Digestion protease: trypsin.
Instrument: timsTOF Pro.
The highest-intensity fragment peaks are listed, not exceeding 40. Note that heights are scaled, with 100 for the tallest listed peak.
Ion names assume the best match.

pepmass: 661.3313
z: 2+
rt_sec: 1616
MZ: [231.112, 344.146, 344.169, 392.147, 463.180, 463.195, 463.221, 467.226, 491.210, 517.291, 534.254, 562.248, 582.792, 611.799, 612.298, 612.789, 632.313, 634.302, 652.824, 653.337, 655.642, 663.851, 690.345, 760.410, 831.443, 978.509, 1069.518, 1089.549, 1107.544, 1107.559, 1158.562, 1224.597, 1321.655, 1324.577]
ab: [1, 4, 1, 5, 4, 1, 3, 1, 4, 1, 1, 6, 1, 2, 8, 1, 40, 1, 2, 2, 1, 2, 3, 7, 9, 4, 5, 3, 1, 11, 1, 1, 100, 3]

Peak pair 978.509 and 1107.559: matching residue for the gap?
The gap comes to 129.050. The residue that fits is glutamate (E), residue mass 129.043.

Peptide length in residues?
Residue count: 11.

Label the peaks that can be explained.
b3 344.146, int DEF 392.147, int DEFA 463.180, a4 463.221, b4 491.210, a5 534.254, b5 562.248, y10^2 611.799, y5 632.313, p-17^2 652.824, b6 690.345, y6 760.410, y7 831.443, y8 978.509, y9-18 1089.549, y9 1107.559, p 1321.655

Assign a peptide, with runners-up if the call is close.
VDEFAKPSWSR, 99%